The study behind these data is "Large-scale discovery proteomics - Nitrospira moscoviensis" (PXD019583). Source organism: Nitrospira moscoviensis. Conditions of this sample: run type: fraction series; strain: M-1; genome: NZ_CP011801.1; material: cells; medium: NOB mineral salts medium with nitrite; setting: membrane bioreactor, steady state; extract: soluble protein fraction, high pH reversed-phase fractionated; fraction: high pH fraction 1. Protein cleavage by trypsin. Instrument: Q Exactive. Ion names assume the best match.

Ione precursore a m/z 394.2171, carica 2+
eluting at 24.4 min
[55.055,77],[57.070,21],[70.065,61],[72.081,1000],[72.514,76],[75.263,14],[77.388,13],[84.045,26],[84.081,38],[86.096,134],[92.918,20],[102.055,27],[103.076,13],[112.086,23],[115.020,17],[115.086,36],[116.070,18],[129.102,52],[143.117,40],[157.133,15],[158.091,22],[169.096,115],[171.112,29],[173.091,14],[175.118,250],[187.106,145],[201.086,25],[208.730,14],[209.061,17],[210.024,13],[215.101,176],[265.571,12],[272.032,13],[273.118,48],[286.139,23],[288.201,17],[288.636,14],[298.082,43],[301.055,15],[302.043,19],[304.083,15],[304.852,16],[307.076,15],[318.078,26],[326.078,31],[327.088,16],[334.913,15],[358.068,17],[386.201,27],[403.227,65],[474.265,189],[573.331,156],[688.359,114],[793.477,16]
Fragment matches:
175.118 → y1 +R
403.227 → y3 +LD
474.265 → y4 +A
573.331 → y5 +V
688.359 → y6 +D
215.101 → b2 +VD
158.091 → y1-NH3
273.118 → y2-NH3
386.201 → y3-NH3
187.106 → a2
143.117 → internal VA-CO
171.112 → internal VA
286.139 → internal DVA
72.081 → immonium V
86.096 → immonium L/I
112.086 → immonium R-NH3
Match: VDVALDR (prob. 99%)
Modified residues: none | Monoisotopic mass: 786.4236 Da | Precursor error: -5.0 ppm | Intensity explained: 71% | Backbone bonds with an ion: 5 of 6 | Organism: Nitrospira moscoviensis | Neutral mass: 786.420 Da | Residues whose order the peaks leave open: L5-D6